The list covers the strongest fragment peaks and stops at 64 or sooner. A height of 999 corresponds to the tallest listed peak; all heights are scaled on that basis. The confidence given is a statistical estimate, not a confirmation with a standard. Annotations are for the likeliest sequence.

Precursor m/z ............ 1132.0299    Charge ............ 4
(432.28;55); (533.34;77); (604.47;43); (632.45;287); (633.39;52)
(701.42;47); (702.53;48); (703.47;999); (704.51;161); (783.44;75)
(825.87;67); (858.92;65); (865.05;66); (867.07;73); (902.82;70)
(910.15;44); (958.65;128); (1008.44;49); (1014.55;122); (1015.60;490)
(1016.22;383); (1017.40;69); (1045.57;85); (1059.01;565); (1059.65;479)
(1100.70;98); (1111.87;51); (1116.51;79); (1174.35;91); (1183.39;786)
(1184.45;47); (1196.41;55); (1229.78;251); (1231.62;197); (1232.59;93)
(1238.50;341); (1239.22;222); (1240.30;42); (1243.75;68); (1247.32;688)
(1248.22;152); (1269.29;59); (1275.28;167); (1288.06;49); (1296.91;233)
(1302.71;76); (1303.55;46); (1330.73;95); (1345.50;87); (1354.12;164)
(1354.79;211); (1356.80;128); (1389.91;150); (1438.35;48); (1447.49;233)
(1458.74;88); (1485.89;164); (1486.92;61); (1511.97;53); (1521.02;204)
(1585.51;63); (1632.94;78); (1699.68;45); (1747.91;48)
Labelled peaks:
  432.28 b2
  533.34 b3
  604.47 a4
  632.45 b4
  633.39 b4+i
  701.42 y4
  703.47 b5
  704.51 b5+i
  867.07 y12²⁺
  958.65 b8
  1014.55 y24³⁺
  1015.60 b9
  1059.01 y16²⁺
  1100.70 a10
  1174.35 y18-H2O²⁺
  1183.39 y18²⁺
  1243.75 b11
  1247.32 y19²⁺
  1275.28 y32³⁺
  1296.91 y20²⁺
  1354.12 y21²⁺
  1356.80 b12
  1389.91 y22²⁺
  1438.35 y23-H2O²⁺
  1447.49 y23²⁺
  1485.89 b13
  1486.92 b13+i
  1521.02 y24²⁺
  1585.51 y25²⁺
  1632.94 b14
  1747.91 b15
Call: (tmt)-SDTVAPGTGIDLEFDADVQTM(ox)SPEASEYETC(cam)YVTSHK(tmt)
Conf.: 0.99
Also possible: none
Modifications: a TMT 6/10/11-plex tag on the N-terminus, oxidation on M21, carbamidomethylation on C31 and a TMT 6/10/11-plex tag on K37
Calculated mass: 4524.0878 Da
Cleavages seen: 18 of 36
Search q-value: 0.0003
Protein: Cleavage stimulation factor subunit 1 (CSTF1, Q05048)
Location: 72-108
Taxon: Homo sapiens
Precursor neutral mass: 4524.090 Da
Order not fixed by the main ion series: S1-D2, P6-T8, I10-D11, T20-M21, S22-A25, S26-V33, T34-K37

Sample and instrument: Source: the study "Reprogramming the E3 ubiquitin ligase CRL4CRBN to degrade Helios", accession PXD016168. Derived from Homo sapiens. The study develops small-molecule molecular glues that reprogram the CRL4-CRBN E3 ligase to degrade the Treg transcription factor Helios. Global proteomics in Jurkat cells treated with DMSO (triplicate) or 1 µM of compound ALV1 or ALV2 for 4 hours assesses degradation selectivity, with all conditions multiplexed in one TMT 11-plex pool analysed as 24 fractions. Sample details: run type: fraction series; strain: Jurkat; material: cells; health: T-cell acute lymphoblastic leukemia cell line; time: 4 hours; tmt channels: vehicle (DMSO) x3, ALV1 1 µM, ALV2 1 µM; fraction: 13. The digest was prepared with trypsin. Instrument = Orbitrap Fusion Lumos; fragmentation = CID. Low-resolution MS/MS; allow 0.5 m/z on fragment masses.